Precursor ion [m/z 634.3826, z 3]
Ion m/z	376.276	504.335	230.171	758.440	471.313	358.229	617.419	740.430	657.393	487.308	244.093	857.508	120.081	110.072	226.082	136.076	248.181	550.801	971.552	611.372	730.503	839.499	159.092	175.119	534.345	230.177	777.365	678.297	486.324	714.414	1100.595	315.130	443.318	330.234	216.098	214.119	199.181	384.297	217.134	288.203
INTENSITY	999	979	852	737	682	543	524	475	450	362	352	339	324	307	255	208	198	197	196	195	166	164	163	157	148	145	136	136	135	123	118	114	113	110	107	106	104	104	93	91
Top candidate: [+229.1629]-QIWTVNEALIQK[+229.1629] (confidence 99%)
PTMs: a TMT 6/10/11-plex tag on the N-terminus and a TMT 6/10/11-plex tag on K12
Molecular formula: C82[13C]8H147N19[15N]2O23
Theoretical neutral mass: 1900.1188 Da
Explained intensity: 77%
Protein match: Probable E3 ubiquitin-protein ligase HERC4 (HERC4, Q5GLZ8)
Protein's organism: Homo sapiens
Observed mass: 1900.126 Da
Order taken from the database: none
Annotation: y(1) 376.276, y(2) 504.335, y(3) 617.419, y(4) 730.503, b(1) 358.229, b(2) 471.313, b(3) 657.393, b(4) 758.440, b(5) 857.508, b(6) 971.552, b(7) 1100.595, y(2)-H2O 486.324, y(2)-NH3 487.308, b(4)-H2O 740.430, b(5)-H2O 839.499, a(1) 330.234, a(2) 443.318, int(VN) 214.119, int(NE-CO) 216.098, int(NE-H2O) 226.082, int(NE) 244.093, int(NEA) 315.130, W immonium 159.092, tag ion 230.171

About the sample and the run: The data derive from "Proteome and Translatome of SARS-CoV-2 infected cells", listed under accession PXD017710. This sample is of Homo sapiens origin. Sample conditions: run type: fraction series; material: cells; fraction: 6. The digest was prepared with trypsin. Note that the data were acquired on Q Exactive HF with HCD fragmentation.